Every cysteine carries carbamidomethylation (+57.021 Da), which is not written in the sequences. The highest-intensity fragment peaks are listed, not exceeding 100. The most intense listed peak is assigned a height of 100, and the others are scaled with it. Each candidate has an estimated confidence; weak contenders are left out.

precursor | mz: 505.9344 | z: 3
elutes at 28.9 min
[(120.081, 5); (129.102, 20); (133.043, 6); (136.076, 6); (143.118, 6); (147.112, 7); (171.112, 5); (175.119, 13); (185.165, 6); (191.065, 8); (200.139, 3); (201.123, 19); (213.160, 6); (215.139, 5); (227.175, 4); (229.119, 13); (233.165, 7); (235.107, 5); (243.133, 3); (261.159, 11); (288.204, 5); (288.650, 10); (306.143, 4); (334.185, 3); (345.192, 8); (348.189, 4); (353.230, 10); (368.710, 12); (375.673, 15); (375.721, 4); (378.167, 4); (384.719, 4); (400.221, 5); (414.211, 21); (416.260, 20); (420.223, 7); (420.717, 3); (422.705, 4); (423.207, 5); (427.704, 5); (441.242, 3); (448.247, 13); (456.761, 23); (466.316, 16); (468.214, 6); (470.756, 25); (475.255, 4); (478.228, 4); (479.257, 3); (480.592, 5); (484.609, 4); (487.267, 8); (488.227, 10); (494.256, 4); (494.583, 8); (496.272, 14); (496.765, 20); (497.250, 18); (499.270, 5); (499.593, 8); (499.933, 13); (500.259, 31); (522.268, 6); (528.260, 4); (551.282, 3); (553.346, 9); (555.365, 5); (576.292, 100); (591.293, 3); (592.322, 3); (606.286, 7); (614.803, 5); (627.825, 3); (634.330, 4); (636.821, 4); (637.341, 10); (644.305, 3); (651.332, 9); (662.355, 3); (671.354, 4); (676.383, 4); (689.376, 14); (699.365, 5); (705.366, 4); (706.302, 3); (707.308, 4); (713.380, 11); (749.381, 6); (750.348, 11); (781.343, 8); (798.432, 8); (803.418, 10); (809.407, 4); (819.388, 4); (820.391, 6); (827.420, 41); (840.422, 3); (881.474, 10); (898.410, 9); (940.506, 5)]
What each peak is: 175.119 is y1 | 288.204 is y2 | 416.260 is y3 | 576.292 is y4 | 288.650 is y4++ | 689.376 is y5 | 345.192 is y5++ | 803.418 is y6 | 353.230 is b3 | 466.316 is b4 | 553.346 is b5 | 713.380 is b6 | 827.420 is b7 | 414.211 is b7++ | 940.506 is b8 | 470.756 is b8++ | 614.803 is b10++ | 348.189 is b6-H2O++ | 809.407 is b7-H2O | 606.286 is b10-NH3++ | 499.933 is prec-H2O+++ | 500.259 is prec-NH3+++ | 185.165 is internal-VI-CO | 201.123 is internal-IS | 213.160 is internal-VI | 133.043 is immonium C(cam)
Possible peptides:
#1 RPVISCNICQIR (high)
Modified residues: only the fixed ones
Precursor error: +0.3 ppm
Explained intensity: 46%

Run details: Sample conditions: run type: standard. Fragmented using HCD. Source: synthetic peptides.